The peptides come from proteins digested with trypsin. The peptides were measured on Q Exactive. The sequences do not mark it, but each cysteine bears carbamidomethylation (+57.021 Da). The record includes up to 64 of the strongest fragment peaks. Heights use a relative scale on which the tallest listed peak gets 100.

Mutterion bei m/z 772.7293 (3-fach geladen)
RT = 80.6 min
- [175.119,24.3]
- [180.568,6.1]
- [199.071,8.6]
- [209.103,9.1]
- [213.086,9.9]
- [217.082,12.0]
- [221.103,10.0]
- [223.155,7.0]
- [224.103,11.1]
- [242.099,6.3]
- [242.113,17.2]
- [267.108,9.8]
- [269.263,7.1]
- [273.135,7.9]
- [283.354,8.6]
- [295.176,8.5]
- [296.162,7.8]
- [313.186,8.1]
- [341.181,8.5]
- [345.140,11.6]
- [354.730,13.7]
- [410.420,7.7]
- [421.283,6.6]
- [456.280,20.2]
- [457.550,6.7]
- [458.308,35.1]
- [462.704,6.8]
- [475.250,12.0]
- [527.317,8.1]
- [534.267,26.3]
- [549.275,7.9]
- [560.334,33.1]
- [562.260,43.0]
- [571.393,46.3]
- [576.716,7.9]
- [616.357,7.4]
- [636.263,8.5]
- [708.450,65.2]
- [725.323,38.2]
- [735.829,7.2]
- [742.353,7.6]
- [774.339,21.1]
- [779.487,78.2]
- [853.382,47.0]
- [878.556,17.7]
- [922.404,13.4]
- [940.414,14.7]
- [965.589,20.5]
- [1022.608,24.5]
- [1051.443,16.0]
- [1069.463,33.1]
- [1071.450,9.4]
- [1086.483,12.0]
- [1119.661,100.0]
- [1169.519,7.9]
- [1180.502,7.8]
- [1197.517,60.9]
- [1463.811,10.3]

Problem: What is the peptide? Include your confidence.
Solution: (pyro)-QAIEHYQSEQPGSVAHLALVR
Reliability: 0.99
Other contenders: none found

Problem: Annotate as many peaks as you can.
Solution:
y1: 175.119
internal SE-18: 199.071
internal AH: 209.103
internal SE: 217.082
internal PGS-18: 224.103
internal PGS: 242.113
internal EH: 267.108
b3: 296.162
internal PGSV: 341.181
internal QSE: 345.140
y6(2+): 354.730
y4: 458.308
a5: 534.267
internal PGSVAH: 549.275
y11(2+): 560.334
b5: 562.260
y5: 571.393
y6: 708.450
b6: 725.323
y7: 779.487
b7: 853.382
y8: 878.556
b8-18: 922.404
b8: 940.414
y9: 965.589
y10: 1022.608
b9-18: 1051.443
b9: 1069.463
y11: 1119.661
a10: 1169.519
b10: 1197.517